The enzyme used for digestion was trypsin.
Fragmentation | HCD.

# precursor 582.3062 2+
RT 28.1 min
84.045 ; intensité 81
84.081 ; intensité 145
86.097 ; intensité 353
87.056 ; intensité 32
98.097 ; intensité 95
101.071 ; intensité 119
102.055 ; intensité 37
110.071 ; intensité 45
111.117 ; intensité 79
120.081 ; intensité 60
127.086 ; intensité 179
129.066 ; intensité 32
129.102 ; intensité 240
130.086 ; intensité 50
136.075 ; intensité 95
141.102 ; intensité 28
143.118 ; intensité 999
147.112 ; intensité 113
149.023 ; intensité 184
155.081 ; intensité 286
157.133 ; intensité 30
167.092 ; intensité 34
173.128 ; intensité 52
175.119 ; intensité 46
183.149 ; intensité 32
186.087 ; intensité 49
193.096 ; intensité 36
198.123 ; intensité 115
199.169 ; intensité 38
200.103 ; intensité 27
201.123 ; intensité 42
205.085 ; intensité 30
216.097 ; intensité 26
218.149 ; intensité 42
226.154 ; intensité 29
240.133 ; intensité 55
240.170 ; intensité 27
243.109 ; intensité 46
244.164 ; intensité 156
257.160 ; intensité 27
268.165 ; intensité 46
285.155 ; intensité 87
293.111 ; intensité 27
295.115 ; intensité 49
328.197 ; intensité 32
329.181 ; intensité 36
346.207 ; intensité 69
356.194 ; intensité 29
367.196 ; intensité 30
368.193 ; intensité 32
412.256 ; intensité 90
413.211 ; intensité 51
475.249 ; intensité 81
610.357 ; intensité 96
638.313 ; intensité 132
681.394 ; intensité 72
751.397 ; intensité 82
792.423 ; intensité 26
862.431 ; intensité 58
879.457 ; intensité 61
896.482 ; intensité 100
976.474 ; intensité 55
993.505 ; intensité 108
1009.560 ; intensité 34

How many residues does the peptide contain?
Length: 9 residues.

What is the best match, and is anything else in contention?
[Carbamidomethyl]-INQLYEQAK - fairly high

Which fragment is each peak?
y1 147.112 | y2 218.149 | y3 346.207 | y4 475.249 | y5 638.313 | y6 751.397 | y7 879.457 | y8 993.505 | b2 285.155 | b3 413.211 | y1-H2O 129.102 | y1-NH3 130.086 | y2-NH3 201.123 | y3-H2O 328.197 | y3-NH3 329.181 | y6-H2O^2 367.196 | y7-NH3 862.431 | y8-NH3 976.474 | a1 143.118 | a2 257.160 | internal QA 200.103 | internal NQ 243.109 | internal YE 293.111 | internal NQL 356.194 | Imm-E-H2O 84.045 | Imm-K-NH3 84.081 | Imm-L/I 86.097 | Imm-N 87.056 | Imm-Q 101.071 | Imm-E 102.055 | Imm-Y 136.075

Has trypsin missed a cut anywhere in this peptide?
The peptide contains none.